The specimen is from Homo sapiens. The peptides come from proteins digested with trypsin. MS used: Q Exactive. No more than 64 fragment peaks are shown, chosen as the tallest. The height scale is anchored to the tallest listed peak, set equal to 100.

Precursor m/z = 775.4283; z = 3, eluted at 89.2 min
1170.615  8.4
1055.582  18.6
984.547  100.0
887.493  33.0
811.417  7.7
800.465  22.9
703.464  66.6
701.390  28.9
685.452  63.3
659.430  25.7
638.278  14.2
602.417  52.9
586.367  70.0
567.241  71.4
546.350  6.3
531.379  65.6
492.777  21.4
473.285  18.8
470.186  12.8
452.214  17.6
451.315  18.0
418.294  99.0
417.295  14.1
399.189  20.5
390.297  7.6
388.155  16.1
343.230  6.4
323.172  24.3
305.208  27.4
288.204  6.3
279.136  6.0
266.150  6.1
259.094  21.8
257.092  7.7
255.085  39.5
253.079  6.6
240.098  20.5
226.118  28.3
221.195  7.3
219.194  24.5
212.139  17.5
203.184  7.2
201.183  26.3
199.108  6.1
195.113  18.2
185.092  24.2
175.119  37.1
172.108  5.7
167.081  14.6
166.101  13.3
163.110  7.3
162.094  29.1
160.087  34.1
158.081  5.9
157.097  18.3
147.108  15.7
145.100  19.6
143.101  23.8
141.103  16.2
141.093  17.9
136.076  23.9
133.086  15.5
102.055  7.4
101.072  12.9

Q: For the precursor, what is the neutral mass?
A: 2323.263 Da, the result of (m/z minus 1.00728) times 3.

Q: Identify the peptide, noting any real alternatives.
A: [iTRAQ8plex]-ILATPPQEDAPSVDIANIR - confident, 99%

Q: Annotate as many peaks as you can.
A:
175.119,y1+
288.204,y2+
473.285,y4+
586.367,y5+
701.390,y6+
800.465,y7+
887.493,y8+
984.547,y9+
492.777,y9++
1055.582,y10+
1170.615,y11+
811.417,y15++
418.294,b1+
531.379,b2+
602.417,b3+
703.464,b4+
685.452,b4-H2O+
390.297,a1+
157.097,internal-PS-CO
167.081,internal-PS-H2O
185.092,internal-PS
195.113,internal-PP
199.108,internal-TP
226.118,internal-PQ
323.172,internal-PPQ
399.189,internal-PSVD
452.214,internal-PPQE
470.186,internal-PQED
567.241,internal-PPQED
638.278,internal-PPQEDA
101.072,immonium Q
102.055,immonium E

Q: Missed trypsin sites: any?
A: No, none.